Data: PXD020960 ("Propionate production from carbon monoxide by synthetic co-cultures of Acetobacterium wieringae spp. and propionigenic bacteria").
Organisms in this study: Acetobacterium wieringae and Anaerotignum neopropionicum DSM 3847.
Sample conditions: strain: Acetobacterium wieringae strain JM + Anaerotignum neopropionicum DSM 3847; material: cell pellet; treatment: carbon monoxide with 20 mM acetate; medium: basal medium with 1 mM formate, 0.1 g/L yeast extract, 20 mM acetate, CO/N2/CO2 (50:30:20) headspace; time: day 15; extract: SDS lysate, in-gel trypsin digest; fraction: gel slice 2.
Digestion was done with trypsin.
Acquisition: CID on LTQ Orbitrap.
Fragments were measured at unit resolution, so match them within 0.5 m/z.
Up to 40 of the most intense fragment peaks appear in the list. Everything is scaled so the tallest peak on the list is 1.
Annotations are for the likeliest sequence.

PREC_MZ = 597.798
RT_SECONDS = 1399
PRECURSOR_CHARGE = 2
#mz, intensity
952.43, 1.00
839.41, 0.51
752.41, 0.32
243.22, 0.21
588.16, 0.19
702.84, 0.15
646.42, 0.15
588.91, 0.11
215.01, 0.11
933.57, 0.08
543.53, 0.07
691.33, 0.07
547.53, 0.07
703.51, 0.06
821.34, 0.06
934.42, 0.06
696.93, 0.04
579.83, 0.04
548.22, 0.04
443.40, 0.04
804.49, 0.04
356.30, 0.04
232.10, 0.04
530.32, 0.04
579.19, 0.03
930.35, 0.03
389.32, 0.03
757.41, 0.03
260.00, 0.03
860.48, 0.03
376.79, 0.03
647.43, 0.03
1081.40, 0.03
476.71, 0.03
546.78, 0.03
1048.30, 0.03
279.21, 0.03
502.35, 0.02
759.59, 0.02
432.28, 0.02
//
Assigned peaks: y6 (752.41); y6^2 (376.79); y7 +S (839.41); y8 +I (952.43); b2 +IE (243.22); b3 +I (356.30); b4 +S (443.40); y7-H2O (821.34); a2 (215.01); a8 (933.57)
Assignment: IEISPEEYSK
Match probability: 0.99
Modifications: none | Chemical formula: C53H83N11O20 | Backbone bonds with an ion: 3 of 9 | Source protein: Trigger factor (tig, A0A5D0WVK8) | Residues the ladder does not order: I1-E2, P5-K10